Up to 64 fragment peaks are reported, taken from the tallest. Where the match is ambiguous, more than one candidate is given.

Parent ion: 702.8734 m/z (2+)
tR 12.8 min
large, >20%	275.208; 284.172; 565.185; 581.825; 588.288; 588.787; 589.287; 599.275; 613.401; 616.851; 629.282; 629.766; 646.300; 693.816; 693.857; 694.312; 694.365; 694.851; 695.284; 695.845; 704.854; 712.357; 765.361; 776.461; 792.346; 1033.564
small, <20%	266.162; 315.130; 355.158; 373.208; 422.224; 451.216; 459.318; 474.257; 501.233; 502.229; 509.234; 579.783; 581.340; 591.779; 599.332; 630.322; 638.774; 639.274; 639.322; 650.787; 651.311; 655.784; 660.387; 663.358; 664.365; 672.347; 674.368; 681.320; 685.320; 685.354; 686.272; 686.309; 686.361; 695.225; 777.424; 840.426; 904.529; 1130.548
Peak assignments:
275.21	y2
613.40	y5
776.46	y6
904.53	y7
1033.56	y8
581.34	y9(2+)
616.85	y10(2+)
674.37	y11(2+)
501.23	b5
629.28	b6
792.35	b7
509.23	b9(2+)
1130.55	b10
355.16	b4-NH3
694.37	parent-NH3(2+)
Peptide call: GDAKEQYPQIKK, 99%
Mods: none
Calculated monoisotopic mass: 1403.7409 Da
Mass error: -6.1 ppm
Explained intensity: 33%
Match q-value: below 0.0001
Stretches of unproven order: P8-Q9

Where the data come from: Sample from Flavobacterium sp. F52. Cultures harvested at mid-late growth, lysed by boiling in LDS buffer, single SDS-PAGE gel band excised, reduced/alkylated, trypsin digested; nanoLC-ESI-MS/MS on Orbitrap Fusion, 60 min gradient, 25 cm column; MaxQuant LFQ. Experimental condition: strain: DSM2064 (UW101); material: whole cells; medium: minimal A medium with glucose. For digestion, trypsin was used. Tandem mass spectra were obtained on Orbitrap Fusion.